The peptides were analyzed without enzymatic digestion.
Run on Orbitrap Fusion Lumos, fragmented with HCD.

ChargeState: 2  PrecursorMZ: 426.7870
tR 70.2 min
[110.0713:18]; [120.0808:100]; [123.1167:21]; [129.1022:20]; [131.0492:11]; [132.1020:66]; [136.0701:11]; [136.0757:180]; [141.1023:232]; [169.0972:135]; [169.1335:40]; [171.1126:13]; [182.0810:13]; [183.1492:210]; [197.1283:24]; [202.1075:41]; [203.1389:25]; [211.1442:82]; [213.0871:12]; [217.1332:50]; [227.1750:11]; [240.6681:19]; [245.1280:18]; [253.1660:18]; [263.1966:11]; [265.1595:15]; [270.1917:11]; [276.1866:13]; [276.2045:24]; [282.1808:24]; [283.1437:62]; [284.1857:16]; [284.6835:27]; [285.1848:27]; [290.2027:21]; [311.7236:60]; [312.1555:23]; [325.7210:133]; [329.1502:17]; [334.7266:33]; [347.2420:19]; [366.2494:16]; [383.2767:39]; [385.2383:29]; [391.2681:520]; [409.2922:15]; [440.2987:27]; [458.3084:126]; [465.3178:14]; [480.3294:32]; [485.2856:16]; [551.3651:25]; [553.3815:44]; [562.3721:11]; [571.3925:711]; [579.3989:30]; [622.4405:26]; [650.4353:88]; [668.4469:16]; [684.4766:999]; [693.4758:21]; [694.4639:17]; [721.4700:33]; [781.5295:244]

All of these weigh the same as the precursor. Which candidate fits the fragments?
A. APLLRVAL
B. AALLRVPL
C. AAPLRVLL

A, peptide APLLRVAL.

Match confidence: 0.99
Identified fragments:
* 132.1020 = y1
* 203.1389 = y2
* 458.3084 = y4
* 571.3925 = y5
* 684.4766 = y6
* 781.5295 = y7
* 391.2681 = y7^2
* 169.0972 = b2
* 282.1808 = b3
* 551.3651 = b5
* 276.1866 = b5^2
* 650.4353 = b6
* 325.7210 = b6^2
* 721.4700 = b7
* 440.2987 = y4-18
* 141.1023 = a2
* 622.4405 = a6
* 693.4758 = a7
* 171.1126 = VA internal
* 183.1492 = PL-28 internal
* 211.1442 = PL internal
* 227.1750 = LL internal
* 270.1917 = LR internal
* 383.2767 = LLR internal
* 480.3294 = PLLR internal
* 579.3989 = PLLRV internal